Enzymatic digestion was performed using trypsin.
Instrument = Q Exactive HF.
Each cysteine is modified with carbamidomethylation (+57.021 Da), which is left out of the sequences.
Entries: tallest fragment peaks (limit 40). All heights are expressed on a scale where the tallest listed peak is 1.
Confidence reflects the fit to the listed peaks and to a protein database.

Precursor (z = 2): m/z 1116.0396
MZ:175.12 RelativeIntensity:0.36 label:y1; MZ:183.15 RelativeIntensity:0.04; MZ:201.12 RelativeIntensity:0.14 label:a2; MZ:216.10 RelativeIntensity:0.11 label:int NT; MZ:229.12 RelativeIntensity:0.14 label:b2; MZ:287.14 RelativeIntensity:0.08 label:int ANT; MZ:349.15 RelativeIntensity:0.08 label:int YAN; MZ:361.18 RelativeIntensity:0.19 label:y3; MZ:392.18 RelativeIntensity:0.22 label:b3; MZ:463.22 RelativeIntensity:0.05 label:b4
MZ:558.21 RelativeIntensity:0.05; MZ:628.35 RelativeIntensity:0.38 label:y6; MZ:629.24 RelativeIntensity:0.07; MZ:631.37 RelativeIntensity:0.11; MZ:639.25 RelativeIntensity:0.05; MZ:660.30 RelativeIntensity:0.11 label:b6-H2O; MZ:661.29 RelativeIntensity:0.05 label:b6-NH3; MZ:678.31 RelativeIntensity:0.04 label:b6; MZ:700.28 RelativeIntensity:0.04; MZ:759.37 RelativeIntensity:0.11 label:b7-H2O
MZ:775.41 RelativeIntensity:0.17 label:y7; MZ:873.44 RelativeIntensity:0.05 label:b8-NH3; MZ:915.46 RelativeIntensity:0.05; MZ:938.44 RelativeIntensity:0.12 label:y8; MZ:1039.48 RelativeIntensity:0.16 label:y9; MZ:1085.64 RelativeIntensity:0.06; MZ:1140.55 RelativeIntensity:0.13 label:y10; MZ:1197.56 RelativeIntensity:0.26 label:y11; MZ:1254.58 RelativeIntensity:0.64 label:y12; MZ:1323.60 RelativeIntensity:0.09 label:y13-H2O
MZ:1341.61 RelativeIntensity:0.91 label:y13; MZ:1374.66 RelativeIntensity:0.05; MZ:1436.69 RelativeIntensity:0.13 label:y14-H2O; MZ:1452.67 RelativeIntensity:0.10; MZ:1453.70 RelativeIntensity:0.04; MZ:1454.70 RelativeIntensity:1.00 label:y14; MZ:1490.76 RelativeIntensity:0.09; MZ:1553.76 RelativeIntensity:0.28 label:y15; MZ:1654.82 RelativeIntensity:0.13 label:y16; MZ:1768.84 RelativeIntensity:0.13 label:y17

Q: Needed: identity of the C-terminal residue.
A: R = arginine.

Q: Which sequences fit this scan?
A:
- DLYANTVLSGGTTM[Dioxidation]FPGIADR - 90%

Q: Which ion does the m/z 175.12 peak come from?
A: mz=175.12; ion=y1; description=the last residue (R), charge 1+

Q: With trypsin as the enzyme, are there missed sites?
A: Missed sites: 0.

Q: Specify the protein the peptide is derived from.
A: Actin (DPMN_146333, A0A9D4F5N1), residues 380 to 400; the same sequence is also encoded elsewhere (other genes: 1).